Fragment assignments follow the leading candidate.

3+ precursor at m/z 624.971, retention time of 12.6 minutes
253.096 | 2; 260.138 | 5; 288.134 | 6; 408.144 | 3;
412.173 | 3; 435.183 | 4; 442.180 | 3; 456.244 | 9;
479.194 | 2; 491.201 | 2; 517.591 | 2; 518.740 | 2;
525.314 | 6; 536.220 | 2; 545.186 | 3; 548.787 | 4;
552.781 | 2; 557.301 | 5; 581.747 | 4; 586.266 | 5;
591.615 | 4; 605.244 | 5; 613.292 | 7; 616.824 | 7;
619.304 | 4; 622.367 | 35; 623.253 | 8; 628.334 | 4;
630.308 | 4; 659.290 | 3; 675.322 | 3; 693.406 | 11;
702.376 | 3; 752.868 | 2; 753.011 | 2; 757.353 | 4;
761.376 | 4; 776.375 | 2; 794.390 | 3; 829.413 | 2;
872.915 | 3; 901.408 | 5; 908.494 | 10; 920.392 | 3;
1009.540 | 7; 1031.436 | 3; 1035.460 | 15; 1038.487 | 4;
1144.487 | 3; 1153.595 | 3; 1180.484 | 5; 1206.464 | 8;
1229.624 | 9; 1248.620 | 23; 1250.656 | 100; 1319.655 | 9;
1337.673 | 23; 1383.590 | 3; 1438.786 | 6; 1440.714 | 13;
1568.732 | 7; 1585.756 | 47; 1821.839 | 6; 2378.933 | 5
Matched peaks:
* 525.314 = y5
* 622.367 = y6 +P
* 693.406 = y7 +A
* 908.494 = y9 +NT
* 1009.540 = y10 +T
* 548.787 = y11^2+ +S
* 1153.595 = y12 +G
* 1250.656 = y13 +P
* 1337.673 = y14 +S
* 1585.756 = y16 +M[+15.9949]T
* 288.134 = b2 +TW
* 536.220 = b4 +M[+15.9949]T
* 623.253 = b5 +S
* 1180.484 = b11
* 616.824 = y13-18^2+
* 1319.655 = y14-18
* 1568.732 = y16-17
* 605.244 = b5-18
* 901.408 = b9-64
* 260.138 = a2
* 619.304 = precursor-17^3+
Proposed sequence: TWM[+15.9949]TSPGSTNTAPHGALK
Estimated confidence: secure
Mods: oxidation on M3
Elemental formula: C80H125N23O27S
Calculated monoisotopic mass: 1871.8836 Da
Backbone bonds with an ion: 10 of 17
Precursor neutral mass: 1871.891 Da
Peptide ends: one end was not made by the enzyme

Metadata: The origin of the sample is Phytophthora nicotianae. Sample conditions: material: zoospore flagella membrane fraction; time: zoospore stage; medium: V8 liquid medium, then 2% water agar for 7 days, zoospores released in water; extract: membrane-enriched (Mem-PER), SDS-PAGE gel band in-gel tryptic digest. Peptides were produced with trypsin as the protease. Source instrument: timsTOF Pro.